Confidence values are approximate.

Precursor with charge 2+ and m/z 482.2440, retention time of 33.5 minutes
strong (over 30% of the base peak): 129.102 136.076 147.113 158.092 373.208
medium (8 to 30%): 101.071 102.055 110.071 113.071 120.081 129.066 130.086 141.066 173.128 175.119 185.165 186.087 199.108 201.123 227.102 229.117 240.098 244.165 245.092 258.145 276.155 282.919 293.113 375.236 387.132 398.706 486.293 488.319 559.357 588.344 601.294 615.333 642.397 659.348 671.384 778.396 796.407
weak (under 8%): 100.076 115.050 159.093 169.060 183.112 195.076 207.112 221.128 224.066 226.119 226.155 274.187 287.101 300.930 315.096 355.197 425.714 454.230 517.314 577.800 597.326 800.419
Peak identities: [(147.113, "y1+ +K"), (276.155, "y2+ +E"), (373.208, "y3+ +P"), (486.293, "y4+ +L"), (615.333, "y5+ +E"), (778.396, "y6+ +Y"), (186.087, "b2+ +NA"), (129.102, "y1-H2O+"), (130.086, "y1-NH3+"), (258.145, "y2-H2O+"), (355.197, "y3-H2O+"), (597.326, "y5-H2O+"), (169.060, "b2-NH3+"), (158.092, "a2+"), (102.055, "E immonium"), (136.076, "Y immonium")]
Peptide candidates: {"NAYELPEK": "99%"}
PTMs: none
Chemical formula: C43H66N10O15
Calculated monoisotopic mass: 962.4709 Da
Error: +2.6 ppm
Share of listed intensity explained: 45%
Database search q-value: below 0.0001
Protein: Nuclear pore complex protein Nup88 (mbo, Q9GYU8)
Protein positions: 663-670

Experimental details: Sample organism: Drosophila melanogaster. Digested with trypsin. The spectra come from Q Exactive, and fragmentation was by HCD.